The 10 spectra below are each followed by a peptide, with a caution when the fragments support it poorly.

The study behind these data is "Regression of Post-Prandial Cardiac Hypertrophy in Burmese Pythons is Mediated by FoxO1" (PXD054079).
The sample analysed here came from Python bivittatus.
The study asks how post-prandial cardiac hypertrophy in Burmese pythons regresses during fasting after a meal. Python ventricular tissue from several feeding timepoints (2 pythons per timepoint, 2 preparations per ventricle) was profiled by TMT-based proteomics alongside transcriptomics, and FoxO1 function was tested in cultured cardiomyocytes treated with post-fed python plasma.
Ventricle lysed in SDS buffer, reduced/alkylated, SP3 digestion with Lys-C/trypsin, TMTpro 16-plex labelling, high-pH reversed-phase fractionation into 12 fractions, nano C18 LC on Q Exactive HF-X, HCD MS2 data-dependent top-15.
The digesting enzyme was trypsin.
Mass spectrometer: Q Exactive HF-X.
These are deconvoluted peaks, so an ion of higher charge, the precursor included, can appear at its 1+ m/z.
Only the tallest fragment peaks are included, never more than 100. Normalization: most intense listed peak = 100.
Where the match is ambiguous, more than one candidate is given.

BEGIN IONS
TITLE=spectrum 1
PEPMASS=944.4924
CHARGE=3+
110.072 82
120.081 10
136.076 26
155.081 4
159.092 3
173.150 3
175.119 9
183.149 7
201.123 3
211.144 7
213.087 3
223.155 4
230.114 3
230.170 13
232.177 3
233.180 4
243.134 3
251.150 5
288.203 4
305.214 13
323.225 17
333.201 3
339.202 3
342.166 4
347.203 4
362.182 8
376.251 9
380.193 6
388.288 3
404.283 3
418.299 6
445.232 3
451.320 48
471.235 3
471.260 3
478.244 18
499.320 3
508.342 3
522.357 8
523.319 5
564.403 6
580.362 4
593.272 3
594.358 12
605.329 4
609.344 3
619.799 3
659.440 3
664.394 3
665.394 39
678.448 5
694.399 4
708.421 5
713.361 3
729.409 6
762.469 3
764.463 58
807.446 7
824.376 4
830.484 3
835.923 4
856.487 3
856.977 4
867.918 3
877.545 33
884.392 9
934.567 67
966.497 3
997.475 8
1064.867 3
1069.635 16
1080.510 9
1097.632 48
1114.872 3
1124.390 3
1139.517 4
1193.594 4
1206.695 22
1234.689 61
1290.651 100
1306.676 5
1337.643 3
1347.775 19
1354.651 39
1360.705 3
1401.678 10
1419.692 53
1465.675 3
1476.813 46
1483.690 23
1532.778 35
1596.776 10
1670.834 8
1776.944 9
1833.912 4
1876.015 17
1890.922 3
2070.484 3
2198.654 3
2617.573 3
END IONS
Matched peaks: 175.12: y(1), 347.20: y(3), 478.24: y(4), 593.27: y(5), 884.39: y(7), 997.48: y(8), 1354.65: y(11), 1483.69: y(12), 1596.78: y(13), 376.25: b(1), 523.32: b(2), 594.36: b(3), 665.39: b(4), 764.46: b(5), 877.55: b(6), 934.57: b(7), 1097.63: b(8), 1234.69: b(9), 1347.78: b(10), 1476.81: b(11), 1080.51: y(9)-CH4SO, 1193.59: y(10)-CH4SO, 1290.65: y(11)-CH4SO, 1419.69: y(12)-CH4SO, 1465.68: y(12)-H2O, 1532.78: y(13)-CH4SO, 1069.64: a(8), 1206.70: a(9), 183.15: int(PI-CO), 211.14: int(PI), 223.16: int(HI-CO), 243.13: int(IE), 251.15: int(HI), 362.18: int(HIE-H2O), 380.19: int(HIE), 471.24: int(LGYH), 471.26: int(PIM(+15.99)L), 110.07: Imm-H, 120.08: Imm-F, 136.08: Imm-Y, 305.21: intact tag
First choice: (+304.21)-AFAAVLGYHIEPIM(+15.99)LYQDMTAR with an M+1 precursor
Probability correct: 95%
Order not shown by the fragments: P12-M14, Y16-Q17, T20-A21

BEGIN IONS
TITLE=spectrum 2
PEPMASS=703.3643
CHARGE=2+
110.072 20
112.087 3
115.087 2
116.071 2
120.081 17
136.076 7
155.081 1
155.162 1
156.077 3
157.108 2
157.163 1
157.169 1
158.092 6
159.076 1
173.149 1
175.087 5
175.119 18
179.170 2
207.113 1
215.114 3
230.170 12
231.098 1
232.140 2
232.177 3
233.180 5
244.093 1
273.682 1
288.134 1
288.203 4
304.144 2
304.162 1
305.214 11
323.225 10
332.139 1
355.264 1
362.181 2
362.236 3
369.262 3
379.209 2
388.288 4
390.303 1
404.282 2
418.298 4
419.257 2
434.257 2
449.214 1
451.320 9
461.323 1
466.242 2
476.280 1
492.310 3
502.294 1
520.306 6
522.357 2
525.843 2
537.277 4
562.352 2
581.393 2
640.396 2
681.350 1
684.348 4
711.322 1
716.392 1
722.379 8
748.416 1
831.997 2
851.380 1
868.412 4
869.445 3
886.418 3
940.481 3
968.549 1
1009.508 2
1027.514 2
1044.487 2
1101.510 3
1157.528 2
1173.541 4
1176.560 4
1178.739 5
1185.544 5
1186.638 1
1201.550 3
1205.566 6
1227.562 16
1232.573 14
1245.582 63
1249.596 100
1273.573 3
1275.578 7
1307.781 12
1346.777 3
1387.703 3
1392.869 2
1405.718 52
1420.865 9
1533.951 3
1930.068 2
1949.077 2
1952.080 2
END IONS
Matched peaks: 175.12: y(1), 232.14: y(2), 379.21: y(3), 466.24: y(4), 537.28: y(5), 684.35: y(6), 886.42: y(7), 1044.49: y(9), 362.24: b(1), 419.26: b(2), 520.31: b(3), 722.38: b(4), 869.45: b(5), 940.48: b(6), 1027.51: b(7), 157.11: y(1)-H2O, 158.09: y(1)-NH3, 215.11: y(2)-NH3, 362.18: y(3)-NH3, 449.21: y(4)-NH3, 868.41: y(7)-H2O, 502.29: b(3)-H2O, 1009.51: b(7)-H2O, 492.31: a(3), 1405.72: parent, 112.09: Imm-R-NH3, 120.08: Imm-F, 305.21: intact tag
First choice: (+304.21)-GGTW(+15.99)FASFGR
Probability correct: 90%
Order not shown by the fragments: none

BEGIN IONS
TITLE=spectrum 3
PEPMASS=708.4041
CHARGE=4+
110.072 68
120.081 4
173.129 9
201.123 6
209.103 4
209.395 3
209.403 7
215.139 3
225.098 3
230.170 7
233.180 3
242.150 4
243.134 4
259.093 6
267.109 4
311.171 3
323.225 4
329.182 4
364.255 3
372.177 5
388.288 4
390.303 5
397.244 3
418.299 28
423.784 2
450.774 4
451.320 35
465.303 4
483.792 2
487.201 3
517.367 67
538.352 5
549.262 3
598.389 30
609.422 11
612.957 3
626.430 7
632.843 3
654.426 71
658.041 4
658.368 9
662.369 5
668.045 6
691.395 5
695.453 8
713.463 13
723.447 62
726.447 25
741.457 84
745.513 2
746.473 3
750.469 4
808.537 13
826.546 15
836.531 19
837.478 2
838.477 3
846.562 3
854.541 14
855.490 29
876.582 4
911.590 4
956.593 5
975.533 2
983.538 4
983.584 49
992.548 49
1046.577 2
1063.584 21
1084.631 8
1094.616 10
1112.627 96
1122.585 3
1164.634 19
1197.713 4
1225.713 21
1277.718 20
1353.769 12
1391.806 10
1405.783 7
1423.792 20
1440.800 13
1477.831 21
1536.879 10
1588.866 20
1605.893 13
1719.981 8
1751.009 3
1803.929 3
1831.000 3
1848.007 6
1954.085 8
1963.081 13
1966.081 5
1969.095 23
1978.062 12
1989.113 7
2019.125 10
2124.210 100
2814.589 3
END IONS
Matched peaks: 451.32: y(1), 598.39: y(2), 726.45: y(3), 855.49: y(4), 992.55: y(5), 1063.58: y(6), 1164.63: y(7), 1277.72: y(8), 1477.83: y(10), 1605.89: y(11), 1848.01: y(13), 418.30: b(1), 517.37: b(2), 654.43: b(3), 741.46: b(4), 854.54: b(5), 983.58: b(6), 1112.63: b(7), 1225.71: b(8), 1353.77: b(9), 1440.80: b(10), 837.48: y(4)-H2O, 1588.87: y(11)-NH3, 1831.00: y(13)-NH3, 723.45: b(4)-H2O, 836.53: b(5)-H2O, 1094.62: b(7)-H2O, 390.30: a(1), 626.43: a(3), 713.46: a(4), 826.55: a(5), 1084.63: a(7), 1197.71: a(8), 173.13: int(SI-CO), 201.12: int(SI), 209.10: int(AH), 215.14: int(IT), 225.10: int(HS), 242.15: int(IQ), 243.13: int(IE), 259.09: int(EE), 267.11: int(HE), 311.17: int(IQS-H2O), 329.18: int(IQS), 372.18: int(IEE), 110.07: Imm-H, 120.08: Imm-F
First choice: (+304.21)-IVHSIEEIQSLITAHEQFK(+304.21)
Probability correct: 99%
Order not shown by the fragments: none

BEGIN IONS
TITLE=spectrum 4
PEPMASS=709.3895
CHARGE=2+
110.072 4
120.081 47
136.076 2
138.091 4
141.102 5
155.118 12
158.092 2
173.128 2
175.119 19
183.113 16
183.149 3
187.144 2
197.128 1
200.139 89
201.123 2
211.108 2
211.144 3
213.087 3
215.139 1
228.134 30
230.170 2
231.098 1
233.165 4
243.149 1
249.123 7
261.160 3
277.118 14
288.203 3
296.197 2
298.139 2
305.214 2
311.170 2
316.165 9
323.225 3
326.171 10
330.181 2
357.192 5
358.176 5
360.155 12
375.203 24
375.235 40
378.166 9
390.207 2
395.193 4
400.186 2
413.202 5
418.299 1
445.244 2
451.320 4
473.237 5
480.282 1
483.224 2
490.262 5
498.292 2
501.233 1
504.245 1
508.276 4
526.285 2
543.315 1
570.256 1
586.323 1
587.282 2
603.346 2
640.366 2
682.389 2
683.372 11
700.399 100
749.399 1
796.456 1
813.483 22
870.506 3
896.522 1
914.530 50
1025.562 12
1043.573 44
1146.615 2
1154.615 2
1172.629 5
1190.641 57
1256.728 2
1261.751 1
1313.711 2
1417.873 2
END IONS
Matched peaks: 175.12: y(1), 288.20: y(2), 375.24: y(3), 490.26: y(4), 603.35: y(5), 700.40: y(6), 813.48: y(7), 914.53: y(8), 1190.64: y(10), 228.13: b(2), 375.20: b(3), 504.25: b(4), 158.09: y(1)-NH3, 473.24: y(4)-NH3, 586.32: y(5)-NH3, 682.39: y(6)-H2O, 683.37: y(6)-NH3, 796.46: y(7)-NH3, 896.52: y(8)-H2O, 1172.63: y(10)-H2O, 211.11: b(2)-NH3, 357.19: b(3)-H2O, 358.18: b(3)-NH3, 587.28: b(5)-H2O, 200.14: a(2), 173.13: int(SI-CO), 183.11: int(SI-H2O), 183.15: int(LP-CO), 187.14: int(TL-CO), 197.13: int(TL-H2O), 201.12: int(SI), 211.14: int(LP), 213.09: int(ET-H2O), 215.14: int(TL), 231.10: int(ET), 233.17: int(LF-CO), 249.12: int(FE-CO), 261.16: int(LF), 277.12: int(FE), 326.17: int(PLD), 360.16: int(FET-H2O), 378.17: int(FET), 390.21: int(LFE), 413.20: int(PLDS), 526.29: int(PLDSI), 120.08: Imm-F
First choice: NLFETLPLDSIR
Probability correct: 99%
Order not shown by the fragments: N1-L2

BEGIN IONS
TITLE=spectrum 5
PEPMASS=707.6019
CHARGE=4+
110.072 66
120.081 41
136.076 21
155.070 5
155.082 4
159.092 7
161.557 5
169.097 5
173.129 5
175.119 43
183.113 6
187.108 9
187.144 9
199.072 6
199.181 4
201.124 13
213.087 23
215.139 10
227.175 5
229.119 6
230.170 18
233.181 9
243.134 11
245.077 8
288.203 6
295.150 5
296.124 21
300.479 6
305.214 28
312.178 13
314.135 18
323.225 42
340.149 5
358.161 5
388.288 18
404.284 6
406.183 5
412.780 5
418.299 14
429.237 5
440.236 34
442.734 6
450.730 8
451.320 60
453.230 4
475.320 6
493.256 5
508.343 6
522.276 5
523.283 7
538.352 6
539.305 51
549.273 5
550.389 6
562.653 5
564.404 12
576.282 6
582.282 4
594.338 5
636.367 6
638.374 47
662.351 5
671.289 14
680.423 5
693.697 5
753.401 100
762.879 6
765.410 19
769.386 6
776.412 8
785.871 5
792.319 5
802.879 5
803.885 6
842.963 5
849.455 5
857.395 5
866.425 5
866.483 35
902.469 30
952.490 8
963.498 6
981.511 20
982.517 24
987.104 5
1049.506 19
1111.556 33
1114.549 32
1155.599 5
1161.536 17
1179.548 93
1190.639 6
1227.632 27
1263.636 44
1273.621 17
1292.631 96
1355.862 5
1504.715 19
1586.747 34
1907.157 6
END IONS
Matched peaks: 175.12: y(1), 312.18: y(2), 440.24: y(3), 539.31: y(4), 638.37: y(5), 753.40: y(6), 866.48: y(7), 981.51: y(8), 523.28: b(1), 636.37: b(2), 765.41: b(3), 902.47: b(4), 1049.51: b(5), 802.88: b(10)++, 295.15: y(2)-NH3, 522.28: y(4)-NH3, 849.46: y(7)-NH3, 442.73: b(4)-H2O++, 1114.55: b(6)-CH4SO, 1227.63: b(7)-CH4SO, 1273.62: b(7)-H2O, 1586.75: b(10)-H2O, 296.12: int(PDT-H2O), 314.14: int(PDT), 340.15: int(LED-H2O), 358.16: int(LED), 671.29: int(PDTLED), 110.07: Imm-H, 159.09: Imm-W, 305.21: intact tag, 982.52: y(8) isotope
First choice: (+304.21)-W(+31.99)LEHM(+15.99)EIPDTLEDLDVVQHR
Probability correct: 90%
Order not shown by the fragments: E6-T10, L11-E12

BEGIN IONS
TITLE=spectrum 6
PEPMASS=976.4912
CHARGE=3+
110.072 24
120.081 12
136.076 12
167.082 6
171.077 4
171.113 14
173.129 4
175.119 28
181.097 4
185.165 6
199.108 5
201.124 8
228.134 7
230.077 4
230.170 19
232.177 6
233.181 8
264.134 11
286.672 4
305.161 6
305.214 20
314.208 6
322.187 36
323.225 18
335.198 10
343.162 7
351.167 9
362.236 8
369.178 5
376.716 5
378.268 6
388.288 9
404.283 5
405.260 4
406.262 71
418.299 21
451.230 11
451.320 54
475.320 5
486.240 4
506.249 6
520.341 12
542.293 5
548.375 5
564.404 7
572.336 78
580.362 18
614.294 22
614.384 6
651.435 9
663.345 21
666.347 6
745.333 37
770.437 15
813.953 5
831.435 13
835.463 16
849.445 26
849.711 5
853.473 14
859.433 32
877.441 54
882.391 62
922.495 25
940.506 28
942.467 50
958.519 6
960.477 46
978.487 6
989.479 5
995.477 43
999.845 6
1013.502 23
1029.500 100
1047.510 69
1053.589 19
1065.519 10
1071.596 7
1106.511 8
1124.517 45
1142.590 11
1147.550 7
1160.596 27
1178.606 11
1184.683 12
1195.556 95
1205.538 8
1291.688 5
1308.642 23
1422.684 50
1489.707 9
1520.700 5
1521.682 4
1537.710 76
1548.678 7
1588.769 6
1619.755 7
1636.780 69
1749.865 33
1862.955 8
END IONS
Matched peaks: 175.12: y(1), 322.19: y(2), 451.23: y(3), 614.29: y(4), 745.33: y(5), 882.39: y(6), 995.48: y(7), 1124.52: y(8), 1195.56: y(9), 1308.64: y(10), 1422.68: y(11), 1537.71: y(12), 1636.78: y(13), 1749.87: y(14), 1862.96: y(15), 406.26: b(1), 663.35: b(3), 877.44: b(5), 978.49: b(6), 1065.52: b(7), 1178.61: b(8), 1291.69: b(9), 305.16: y(2)-NH3, 1106.51: y(8)-H2O, 1619.76: y(13)-NH3, 859.43: b(5)-H2O, 960.48: b(6)-H2O, 1047.51: b(7)-H2O, 1160.60: b(8)-H2O, 378.27: a(1), 475.32: a(2), 849.45: a(5), 173.13: int(SL-CO), 201.12: int(SL), 228.13: int(NL), 230.08: int(DN), 314.21: int(SLL), 343.16: int(DNL), 110.07: Imm-H, 120.08: Imm-F, 136.08: Imm-Y, 305.21: intact tag
First choice: (+304.21)-TPC(+57.02)P(+15.99)TTSLLVDNLAELHMYEFR
Probability correct: 70%
Competing matches: something else 30%

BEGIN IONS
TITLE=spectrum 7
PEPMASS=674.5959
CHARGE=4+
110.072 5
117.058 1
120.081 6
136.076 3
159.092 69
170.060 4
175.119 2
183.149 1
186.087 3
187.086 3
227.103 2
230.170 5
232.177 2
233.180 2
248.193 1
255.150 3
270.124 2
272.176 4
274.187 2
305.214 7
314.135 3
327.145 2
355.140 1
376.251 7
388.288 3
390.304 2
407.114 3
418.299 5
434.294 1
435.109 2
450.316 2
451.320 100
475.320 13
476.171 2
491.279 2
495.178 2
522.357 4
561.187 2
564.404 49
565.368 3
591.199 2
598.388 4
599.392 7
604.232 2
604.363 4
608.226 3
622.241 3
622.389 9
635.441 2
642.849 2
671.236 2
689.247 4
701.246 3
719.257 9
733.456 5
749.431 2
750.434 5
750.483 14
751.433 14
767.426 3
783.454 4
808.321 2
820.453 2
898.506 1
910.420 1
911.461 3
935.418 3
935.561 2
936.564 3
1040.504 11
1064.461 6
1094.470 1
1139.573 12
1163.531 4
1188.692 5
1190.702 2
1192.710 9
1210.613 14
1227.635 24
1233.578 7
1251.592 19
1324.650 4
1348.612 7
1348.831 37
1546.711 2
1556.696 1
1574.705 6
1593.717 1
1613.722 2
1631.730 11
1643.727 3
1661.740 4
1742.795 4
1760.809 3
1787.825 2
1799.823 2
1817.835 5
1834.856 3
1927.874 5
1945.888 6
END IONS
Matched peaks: 451.32: y(1), 564.40: y(2), 750.48: y(3), 935.56: y(5), 376.25: b(1), 475.32: b(2), 622.39: b(3), 751.43: b(4), 911.46: b(5), 1040.50: b(6), 1139.57: b(7), 1210.61: b(8), 1324.65: b(9), 1574.71: b(11), 1661.74: b(12), 1760.81: b(13), 1817.84: b(14), 1945.89: b(15), 434.29: y(1)-NH3, 733.46: y(3)-NH3, 1556.70: b(11)-H2O, 1643.73: b(12)-H2O, 1742.80: b(13)-H2O, 1799.82: b(14)-H2O, 1927.87: b(15)-H2O, 1546.71: a(11), 186.09: int(AN), 622.24: int(PE(+23.96)SVGQ), 120.08: Imm-F, 159.09: Imm-W, 305.21: intact tag
First choice: (+304.21)-AVFEC(+57.02)EVANPESVGQWLK(+304.21), carrying an aluminium ion in place of three protons (+23.958 Da) at an undetermined site
Probability correct: 90%

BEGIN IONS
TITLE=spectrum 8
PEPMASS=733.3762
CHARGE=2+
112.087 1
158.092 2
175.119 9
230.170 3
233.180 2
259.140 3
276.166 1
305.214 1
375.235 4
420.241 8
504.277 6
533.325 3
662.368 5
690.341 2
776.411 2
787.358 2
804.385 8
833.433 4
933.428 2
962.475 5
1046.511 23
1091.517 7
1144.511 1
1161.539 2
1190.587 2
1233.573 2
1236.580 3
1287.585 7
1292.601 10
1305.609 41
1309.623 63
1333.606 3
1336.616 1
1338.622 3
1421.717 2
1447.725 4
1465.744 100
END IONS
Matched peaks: 175.12: y(1), 276.17: y(2), 375.24: y(3), 504.28: y(4), 690.34: y(6), 804.39: y(7), 933.43: y(8), 1046.51: y(9), 420.24: b(1), 533.33: b(2), 662.37: b(3), 776.41: b(4), 833.43: b(5), 962.48: b(6), 1091.52: b(7), 1190.59: b(8), 158.09: y(1)-NH3, 259.14: y(2)-NH3, 787.36: y(7)-NH3, 1465.74: parent, 112.09: Imm-R-NH3, 305.21: intact tag
First choice: (+304.21)-DLENGQ(+0.98)EVTR
Probability correct: 99%
Order not shown by the fragments: none

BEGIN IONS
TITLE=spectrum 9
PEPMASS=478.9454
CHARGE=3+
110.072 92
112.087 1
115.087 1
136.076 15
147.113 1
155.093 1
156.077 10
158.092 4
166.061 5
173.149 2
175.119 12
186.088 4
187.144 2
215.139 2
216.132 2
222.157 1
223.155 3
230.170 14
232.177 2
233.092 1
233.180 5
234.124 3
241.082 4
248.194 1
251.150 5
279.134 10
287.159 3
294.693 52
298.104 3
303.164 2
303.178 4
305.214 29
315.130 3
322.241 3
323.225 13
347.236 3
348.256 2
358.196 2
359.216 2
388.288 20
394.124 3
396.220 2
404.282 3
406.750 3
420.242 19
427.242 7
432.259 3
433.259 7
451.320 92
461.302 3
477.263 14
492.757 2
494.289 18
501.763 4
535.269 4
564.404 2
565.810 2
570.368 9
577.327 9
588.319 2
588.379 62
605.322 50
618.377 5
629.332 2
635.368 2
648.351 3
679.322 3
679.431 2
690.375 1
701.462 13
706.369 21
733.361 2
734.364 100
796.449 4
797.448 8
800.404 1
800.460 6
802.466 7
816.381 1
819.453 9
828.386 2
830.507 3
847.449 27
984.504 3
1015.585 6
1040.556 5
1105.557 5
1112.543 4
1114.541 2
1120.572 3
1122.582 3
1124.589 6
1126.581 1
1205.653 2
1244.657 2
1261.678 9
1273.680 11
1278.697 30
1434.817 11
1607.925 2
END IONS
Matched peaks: 451.32: y(1), 588.38: y(2), 294.69: y(2)++, 701.46: y(3), 830.51: y(4), 1015.59: y(6), 420.24: b(1), 477.26: b(2), 605.32: b(3), 734.36: b(4), 847.45: b(5), 984.50: b(6), 492.76: b(6)++, 570.37: y(2)-H2O, 406.75: y(4)-H2O++, 577.33: a(3), 706.37: a(4), 819.45: a(5), 1434.82: parent, 158.09: int(GQ-CO), 186.09: int(GQ), 223.16: int(IH-CO), 251.15: int(IH), 315.13: int(GQE), 110.07: Imm-H, 305.21: intact tag
First choice: (+304.21)-N(+0.98)GQEIHK(+304.21)
Probability correct: 99%
Order not shown by the fragments: none

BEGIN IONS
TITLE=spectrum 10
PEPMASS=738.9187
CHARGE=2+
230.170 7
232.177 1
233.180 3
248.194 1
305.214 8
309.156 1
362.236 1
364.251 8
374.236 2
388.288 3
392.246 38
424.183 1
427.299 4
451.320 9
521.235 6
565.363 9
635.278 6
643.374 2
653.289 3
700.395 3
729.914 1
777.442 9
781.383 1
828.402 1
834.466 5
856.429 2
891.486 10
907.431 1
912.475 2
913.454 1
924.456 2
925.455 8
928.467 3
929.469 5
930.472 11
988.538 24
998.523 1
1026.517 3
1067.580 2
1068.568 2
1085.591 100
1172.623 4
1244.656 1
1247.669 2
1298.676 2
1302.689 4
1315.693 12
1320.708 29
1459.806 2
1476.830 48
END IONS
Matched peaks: 451.32: y(1), 565.36: y(2), 777.44: y(4), 834.47: y(5), 891.49: y(6), 988.54: y(7), 1085.59: y(8), 392.25: b(1), 643.37: b(4), 700.40: b(5), 912.48: b(7), 1026.52: b(8), 1068.57: y(8)-NH3, 364.25: a(1), 998.52: a(8), 729.91: parent-H2O++, 1476.83: parent, 309.16: int(PPGG), 424.18: int(PGGPN(+0.98)), 521.24: int(PPGGPN(+0.98)), 305.21: intact tag
First choice: (+304.21)-SPPGGPN(+0.98)NK(+304.21)
Probability correct: 95%
Order not shown by the fragments: P6-N7